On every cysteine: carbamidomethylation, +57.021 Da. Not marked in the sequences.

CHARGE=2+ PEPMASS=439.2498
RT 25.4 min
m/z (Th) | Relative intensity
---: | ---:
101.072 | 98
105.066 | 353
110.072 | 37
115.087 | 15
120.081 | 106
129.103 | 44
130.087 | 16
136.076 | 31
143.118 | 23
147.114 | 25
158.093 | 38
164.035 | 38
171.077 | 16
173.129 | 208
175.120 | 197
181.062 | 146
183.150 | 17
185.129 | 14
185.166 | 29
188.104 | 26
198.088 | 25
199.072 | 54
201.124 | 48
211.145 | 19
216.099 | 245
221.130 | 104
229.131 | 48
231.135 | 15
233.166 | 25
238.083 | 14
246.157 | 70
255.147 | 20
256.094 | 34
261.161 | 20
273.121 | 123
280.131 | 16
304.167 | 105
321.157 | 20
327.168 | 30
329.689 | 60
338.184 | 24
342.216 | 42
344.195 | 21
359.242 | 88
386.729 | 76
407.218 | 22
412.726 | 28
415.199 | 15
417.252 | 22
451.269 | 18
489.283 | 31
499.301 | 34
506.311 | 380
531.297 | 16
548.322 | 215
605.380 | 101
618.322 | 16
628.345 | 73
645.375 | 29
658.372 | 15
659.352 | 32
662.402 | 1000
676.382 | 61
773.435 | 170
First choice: SQGVFLAR (confident, 99%)
Formula: C39H64N12O11
Share of listed intensity explained: 61%
Cleavages seen: 6 of 7
Taxon: Homo sapiens
Measured neutral mass: 876.485 Da
Assignments: 101.072 is imm(Q), 120.081 is imm(F), 158.093 is y1-NH3, 175.120 is y1, 185.129 is internal-LA, 188.104 is a2, 198.088 is b2-H2O, 199.072 is b2-NH3, 216.099 is b2, 229.131 is y2-NH3, 233.166 is internal-FL-CO, 246.157 is y2, 256.094 is b3-NH3, 261.161 is internal-FL, 273.121 is b3, 304.167 is internal-GVF, 342.216 is y3-NH3, 359.242 is y3, 417.252 is internal-GVFL, 489.283 is y4-NH3, 506.311 is y4, 605.380 is y5, 645.375 is y6-NH3, 662.402 is y6, 773.435 is y7-NH3

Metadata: The biological material was derived from Homo sapiens. Conditions of this sample: clinical group: histologically normal; time: adult; material: liver; extract: basic reversed-phase peptide fractionation; method: basic reversed-phase fractionation, LTQ Orbitrap Velos; fraction: 05. Proteolysis was carried out with trypsin. Which fragmentation method? HCD.